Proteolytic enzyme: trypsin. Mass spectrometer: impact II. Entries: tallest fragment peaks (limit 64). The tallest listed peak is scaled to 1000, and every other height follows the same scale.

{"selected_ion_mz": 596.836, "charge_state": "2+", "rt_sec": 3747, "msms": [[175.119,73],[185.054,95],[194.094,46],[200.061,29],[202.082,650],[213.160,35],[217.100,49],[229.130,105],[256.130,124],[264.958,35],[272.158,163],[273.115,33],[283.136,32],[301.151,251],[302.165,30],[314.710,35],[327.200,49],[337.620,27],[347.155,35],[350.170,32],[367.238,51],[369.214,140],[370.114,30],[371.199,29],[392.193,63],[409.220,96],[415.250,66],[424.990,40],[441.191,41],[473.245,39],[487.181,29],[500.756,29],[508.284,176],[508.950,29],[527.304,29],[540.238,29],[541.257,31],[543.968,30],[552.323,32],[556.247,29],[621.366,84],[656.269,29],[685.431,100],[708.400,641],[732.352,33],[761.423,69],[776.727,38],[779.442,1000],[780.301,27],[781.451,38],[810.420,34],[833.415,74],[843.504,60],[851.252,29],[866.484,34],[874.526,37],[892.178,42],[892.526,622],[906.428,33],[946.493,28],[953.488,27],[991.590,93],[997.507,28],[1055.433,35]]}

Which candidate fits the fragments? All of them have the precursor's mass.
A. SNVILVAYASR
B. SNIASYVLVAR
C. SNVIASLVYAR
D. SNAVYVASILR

C fits best. Totals of matched b and y ions: 6 for A, 3 for B, 10 for C and 4 for D.

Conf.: 99%
Explained peaks:
175.119,y1
409.220,y3
508.284,y4
621.366,y5
708.400,y6
779.442,y7
892.526,y8
991.590,y9
202.082,b2
301.151,b3
229.130,y2-NH3
392.193,y3-NH3
761.423,y7-H2O
874.526,y8-H2O
185.054,b2-NH3
283.136,b3-H2O
213.160,internal VI
272.158,internal IAS
327.200,internal NVI